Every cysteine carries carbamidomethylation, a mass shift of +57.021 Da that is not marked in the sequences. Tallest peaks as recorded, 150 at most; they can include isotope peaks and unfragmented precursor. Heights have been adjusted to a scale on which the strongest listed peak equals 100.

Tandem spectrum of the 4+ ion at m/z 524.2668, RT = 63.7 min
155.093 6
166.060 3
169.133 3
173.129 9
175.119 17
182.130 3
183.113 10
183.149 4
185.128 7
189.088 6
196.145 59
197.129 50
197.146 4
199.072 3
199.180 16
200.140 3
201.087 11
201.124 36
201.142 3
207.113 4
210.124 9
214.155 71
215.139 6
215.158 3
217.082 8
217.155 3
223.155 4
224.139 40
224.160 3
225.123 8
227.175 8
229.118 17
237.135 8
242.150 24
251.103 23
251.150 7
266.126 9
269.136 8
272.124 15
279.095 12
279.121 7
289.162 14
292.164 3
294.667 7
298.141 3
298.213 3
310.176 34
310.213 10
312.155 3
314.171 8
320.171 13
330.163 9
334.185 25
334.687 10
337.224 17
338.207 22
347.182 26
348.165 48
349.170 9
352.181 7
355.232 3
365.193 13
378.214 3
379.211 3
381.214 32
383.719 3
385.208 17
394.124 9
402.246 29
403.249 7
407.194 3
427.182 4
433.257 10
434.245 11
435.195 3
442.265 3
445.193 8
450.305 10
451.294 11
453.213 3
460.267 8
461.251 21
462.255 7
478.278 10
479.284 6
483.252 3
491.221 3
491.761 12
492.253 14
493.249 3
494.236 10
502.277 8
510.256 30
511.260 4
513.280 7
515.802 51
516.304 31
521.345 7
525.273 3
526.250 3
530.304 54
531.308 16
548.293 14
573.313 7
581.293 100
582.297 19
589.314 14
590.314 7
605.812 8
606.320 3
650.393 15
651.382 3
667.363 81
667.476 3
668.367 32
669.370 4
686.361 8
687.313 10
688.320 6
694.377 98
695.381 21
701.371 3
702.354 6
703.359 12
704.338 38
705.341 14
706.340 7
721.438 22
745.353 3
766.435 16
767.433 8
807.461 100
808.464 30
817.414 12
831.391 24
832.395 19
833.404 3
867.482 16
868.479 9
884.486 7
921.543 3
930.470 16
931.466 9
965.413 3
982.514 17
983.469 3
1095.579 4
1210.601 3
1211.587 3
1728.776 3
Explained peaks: y1 (175.12), a2 (200.14), b2-H2O (210.12), y2 (289.16), b5-H2O++ (294.67), y5++ (334.19), y5++ 13C (334.69), b3-H2O (347.18), b3-NH3 (348.17), b3-NH3 13C (349.17), b6-H2O++ (352.18), b3 (365.19), int(HLQ) (379.21), y6++ (383.72), int(DYD) (394.12), y3 (402.25), y3 13C (403.25), y7++ (434.25), int(DLDT) (445.19), int(DTVH) (453.21), b4-H2O (460.27), b4-NH3 (461.25), b4-NH3 13C (462.26), b4 (478.28), b4 13C (479.28), b8-H2O++ (491.22), y8++ (491.76), y16++++ (492.25), int(HQIN) (493.25), int(HLQD) (494.24), y4-NH3 (513.28), y4 (530.30), y4 13C (531.31), b5-NH3 (589.31), b5-NH3 13C (590.31), y10++ (605.81), y5 (667.36), y5 13C (668.37), y5 13C2 (669.37), b6-H2O (703.36), b6-NH3 (704.34), b6-NH3 13C (705.34), b6-NH3 13C2 (706.34), y6 (766.44), y6 13C (767.43), y7 (867.48), y7 13C (868.48), y8 (982.51)
Top candidate: QVHLQDYDLDTVHQINR - 99%
PTMs: none; Formula: C90H140N28O30; Theoretical neutral mass: 2093.0290 Da; Share of listed intensity explained: 33%; Backbone bonds with an ion: 12 of 16; From protein: Nitrate oxidoreductase subunit alpha (NSPZN2_180002, A0ABM8RCL4); Protein positions: 488-504; Order not shown by the fragments: V2-H3, Q5-Y7, D8-L9

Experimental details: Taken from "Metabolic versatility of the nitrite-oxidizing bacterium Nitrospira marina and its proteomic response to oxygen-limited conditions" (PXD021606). The sample was prepared from Nitrospira marina Nb-295. Experimental condition: strain: Nb-295; material: cells. Proteins were cut into peptides with trypsin. Mass spectrometer: Q Exactive.